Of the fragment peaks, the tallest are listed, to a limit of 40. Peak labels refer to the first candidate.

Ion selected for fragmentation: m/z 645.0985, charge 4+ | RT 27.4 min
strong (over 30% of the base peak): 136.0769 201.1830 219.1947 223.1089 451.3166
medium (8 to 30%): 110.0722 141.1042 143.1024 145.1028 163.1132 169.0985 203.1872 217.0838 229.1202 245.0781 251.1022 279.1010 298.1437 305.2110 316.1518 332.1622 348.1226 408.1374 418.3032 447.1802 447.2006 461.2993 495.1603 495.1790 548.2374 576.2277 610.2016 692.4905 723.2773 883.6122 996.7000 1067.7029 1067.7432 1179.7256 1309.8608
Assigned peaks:
136.08  Imm-Y
451.32  y(1)
1067.74  y(4)
408.14  int YED
229.12  b(2)
305.21  cleaved tag
883.61  y(2)
996.70  y(3)
1309.86  y(6)
332.16  int PAY
723.28  b(6)
298.14  b(3)-H2O
576.23  int PAYDE
316.15  b(3)
Possible sequences:
1) IDSYEDVPAYDELALK(itraq8)K(itraq8) - 99%
Modified residues: an iTRAQ 8-plex tag on K16 and an iTRAQ 8-plex tag on K17; Elemental formula: C103[13C]14H185N25[15N]2O37; Precursor mass error: -7.2 ppm; Explained intensity: 41%; Backbone bonds with an ion: 8 of 16; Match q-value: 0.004; From protein: Cysteine proteinase (Ahy_B06g085984, A0A444YW80); Organism: Arachis hypogaea; Neutral mass: 2576.365 Da; Stretches of unproven order: I1-D2, Y4-D6, V7-D11, E12-L13

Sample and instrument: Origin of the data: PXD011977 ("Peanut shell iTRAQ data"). Organism(s): Arachis hypogaea. Conditions of this sample: run type: fraction series; material: shell; extract: high-pH reversed-phase peptide fraction; itraq channels: mixed treatment conditions. Protein cleavage by trypsin. The instrument in this experiment was TripleTOF 5600.